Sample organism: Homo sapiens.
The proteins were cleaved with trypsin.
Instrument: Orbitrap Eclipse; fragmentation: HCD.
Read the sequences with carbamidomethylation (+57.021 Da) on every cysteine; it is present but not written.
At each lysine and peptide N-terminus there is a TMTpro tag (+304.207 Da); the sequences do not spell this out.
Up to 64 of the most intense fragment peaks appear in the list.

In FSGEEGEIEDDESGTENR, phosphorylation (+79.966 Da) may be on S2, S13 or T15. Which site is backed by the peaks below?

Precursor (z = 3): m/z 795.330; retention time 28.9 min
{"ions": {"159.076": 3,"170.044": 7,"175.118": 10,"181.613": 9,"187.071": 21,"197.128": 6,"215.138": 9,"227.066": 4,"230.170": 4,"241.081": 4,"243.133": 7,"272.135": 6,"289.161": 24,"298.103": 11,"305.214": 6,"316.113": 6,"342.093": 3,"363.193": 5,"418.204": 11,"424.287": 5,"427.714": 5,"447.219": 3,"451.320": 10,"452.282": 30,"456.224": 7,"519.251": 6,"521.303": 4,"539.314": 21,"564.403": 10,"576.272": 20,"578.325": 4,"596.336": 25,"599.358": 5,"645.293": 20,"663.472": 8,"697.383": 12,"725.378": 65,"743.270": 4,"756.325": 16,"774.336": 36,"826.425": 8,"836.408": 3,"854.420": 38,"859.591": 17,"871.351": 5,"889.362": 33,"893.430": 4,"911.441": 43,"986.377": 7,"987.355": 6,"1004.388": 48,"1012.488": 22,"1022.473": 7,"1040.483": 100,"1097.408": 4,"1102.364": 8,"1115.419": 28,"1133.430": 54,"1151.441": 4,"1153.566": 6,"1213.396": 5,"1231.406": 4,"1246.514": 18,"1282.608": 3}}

The location is S13: FSGEEGEIEDDES(+79.97)GTENR. S13, not T15, is consistent with y4 at 519.251 and y5 at 576.272. The ion evidence from b4 at 725.378, b6 at 911.441 and b7 at 1040.483 matches a modified S13 and not a modification on S2.

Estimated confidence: almost certain, 99%
Ions assigned: b7 = 1040.483, b4 = 725.378, y10-98 = 1133.430, y9-98 = 1004.388, b6 = 911.441, b5 = 854.420, y7-98 = 774.336, y8-98 = 889.362, b1 = 452.282, b3 = 596.336, y2 = 289.161, a7 = 1012.488, internal GE = 187.071, b2 = 539.314, y6-98 = 645.293, y5 = 576.272, y11-98 = 1246.514, a4 = 697.383, y3 = 418.204, internal GEE-18 = 298.103, y1 = 175.118, internal EI-28 = 215.138, a5 = 826.425, y9 = 1102.364, internal EI = 243.133, b7-18 = 1022.473, b8 = 1153.566, cleaved tag = 305.214, y2-17 = 272.135, internal GEE = 316.113, y4 = 519.251, a1 = 424.287, y10-18 = 1213.396, b3-18 = 578.325, y6 = 743.270, y10 = 1231.406, b2-18 = 521.303, b6-18 = 893.430, internal GT = 159.076, b5-18 = 836.408, b9 = 1282.608